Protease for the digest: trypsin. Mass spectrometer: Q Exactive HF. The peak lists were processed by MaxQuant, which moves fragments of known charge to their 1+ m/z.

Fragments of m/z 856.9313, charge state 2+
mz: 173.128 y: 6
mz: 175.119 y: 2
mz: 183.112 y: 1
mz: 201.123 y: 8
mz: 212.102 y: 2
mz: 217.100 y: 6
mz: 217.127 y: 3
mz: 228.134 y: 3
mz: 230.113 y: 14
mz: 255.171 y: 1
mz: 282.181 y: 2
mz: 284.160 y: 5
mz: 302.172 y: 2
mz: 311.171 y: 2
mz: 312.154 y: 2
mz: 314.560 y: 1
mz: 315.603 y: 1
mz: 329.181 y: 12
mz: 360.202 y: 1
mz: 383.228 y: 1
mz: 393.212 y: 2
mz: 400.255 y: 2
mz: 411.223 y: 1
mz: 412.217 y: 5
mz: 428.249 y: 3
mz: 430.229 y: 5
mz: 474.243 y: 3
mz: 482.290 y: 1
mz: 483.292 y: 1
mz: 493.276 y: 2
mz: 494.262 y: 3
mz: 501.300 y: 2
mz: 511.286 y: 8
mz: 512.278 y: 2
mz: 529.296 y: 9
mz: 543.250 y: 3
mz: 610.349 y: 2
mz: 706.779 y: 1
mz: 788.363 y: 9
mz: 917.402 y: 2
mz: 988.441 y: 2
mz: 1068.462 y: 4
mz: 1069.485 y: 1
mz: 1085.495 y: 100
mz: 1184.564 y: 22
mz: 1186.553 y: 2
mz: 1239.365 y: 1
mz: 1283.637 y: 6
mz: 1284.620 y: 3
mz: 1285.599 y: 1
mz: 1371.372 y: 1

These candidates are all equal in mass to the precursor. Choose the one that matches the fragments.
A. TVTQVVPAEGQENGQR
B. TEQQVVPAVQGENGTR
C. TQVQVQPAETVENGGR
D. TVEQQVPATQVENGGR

The answer is TVTQVVPAEGQENGQR, option A.

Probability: 0.99
Peak assignments:
ion	m/z
y10+	1085.495
y11+	1184.564
internal TQ	230.113
internal VTQ	329.181
b5+	529.296
y7+	788.363
b2+	201.123
b5-H2O+	511.286
a2+	173.128
y12+	1283.637
b4-H2O+	412.217
b3-H2O+	284.160
b4+	430.229
y10-NH3+	1068.462
y4+	474.243
internal QV	228.134
y10++	543.250
internal VTQV	428.249
b3+	302.172
internal VTQ-H2O	311.171
a5+	501.300
y8+	917.402
internal TQ-H2O	212.102
b6-H2O+	610.349
y9+	988.441
y1+	175.119
b2-H2O+	183.112
y3+	360.202